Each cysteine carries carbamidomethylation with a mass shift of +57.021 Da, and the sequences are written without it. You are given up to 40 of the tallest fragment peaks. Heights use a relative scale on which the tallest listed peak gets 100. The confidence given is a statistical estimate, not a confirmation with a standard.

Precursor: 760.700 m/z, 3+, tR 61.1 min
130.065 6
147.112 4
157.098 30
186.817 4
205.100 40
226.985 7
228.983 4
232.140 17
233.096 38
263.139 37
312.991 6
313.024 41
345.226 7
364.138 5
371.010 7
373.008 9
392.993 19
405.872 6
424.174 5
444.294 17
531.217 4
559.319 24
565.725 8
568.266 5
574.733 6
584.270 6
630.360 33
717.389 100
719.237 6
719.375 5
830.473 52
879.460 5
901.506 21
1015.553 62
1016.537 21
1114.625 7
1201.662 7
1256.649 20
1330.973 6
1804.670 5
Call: (ac)-MMACGGSIQTSVNALSADVLGR (prob. 99%)
Molecular formula: C92H158N28O33S3
Monoisotopic mass: 2279.0708 Da
Intensity explained: 50%
Backbone bonds with an ion: 11 of 21
Species: Homo sapiens
Precursor neutral mass: 2279.078 Da
Order not fixed by the main ion series: M1-T10, G21-R22
Peaks accounted for: 232.140 is y2+ +GR; 345.226 is y3+ +L; 444.294 is y4+ +V; 559.319 is y5+ +D; 630.360 is y6+ +A; 717.389 is y7+ +S; 830.473 is y8+ +L; 901.506 is y9+ +A; 1015.553 is y10+ +N; 1114.625 is y11+ +V; 1201.662 is y12+ +S; 719.237 is b7-H2O+

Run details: The origin of the sample is Homo sapiens. The method of fragmentation was HCD.